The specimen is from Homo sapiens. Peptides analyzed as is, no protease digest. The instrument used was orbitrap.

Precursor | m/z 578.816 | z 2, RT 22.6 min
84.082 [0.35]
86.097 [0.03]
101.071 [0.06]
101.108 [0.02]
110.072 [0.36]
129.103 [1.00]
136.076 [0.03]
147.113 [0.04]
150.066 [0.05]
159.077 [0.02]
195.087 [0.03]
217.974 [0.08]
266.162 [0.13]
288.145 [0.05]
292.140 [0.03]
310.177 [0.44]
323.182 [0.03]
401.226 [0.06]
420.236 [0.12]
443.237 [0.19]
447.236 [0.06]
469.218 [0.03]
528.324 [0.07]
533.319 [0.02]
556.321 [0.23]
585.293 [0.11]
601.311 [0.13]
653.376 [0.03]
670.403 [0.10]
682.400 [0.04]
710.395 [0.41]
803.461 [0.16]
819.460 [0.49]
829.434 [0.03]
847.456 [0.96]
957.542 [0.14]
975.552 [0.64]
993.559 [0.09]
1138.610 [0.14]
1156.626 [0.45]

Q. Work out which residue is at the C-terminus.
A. It is tyrosine (Y).

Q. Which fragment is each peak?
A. 310.177 (y(2)), 447.236 (y(3)), 601.311 (y(5)), 159.077 (b(2)), 443.237 (b(4)), 556.321 (b(5)), 653.376 (b(6)), 710.395 (b(7)), 847.456 (b(8)), 975.552 (b(9)), 957.542 (b(9)-H2O), 528.324 (a(5)), 682.400 (a(7)), 819.460 (a(8)), 1156.626 (p), 195.087 (int GH), 266.162 (int HK), 292.140 (int PGH), 323.182 (int GHK), 420.236 (int PGHK), 84.082 (Imm-K-NH3), 86.097 (Imm-L/I), 101.071 (Imm-Q), 101.108 (Imm-K), 110.072 (Imm-H), 136.076 (Imm-Y)

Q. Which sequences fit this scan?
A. GTQRLPGHKY (prob. 0.99)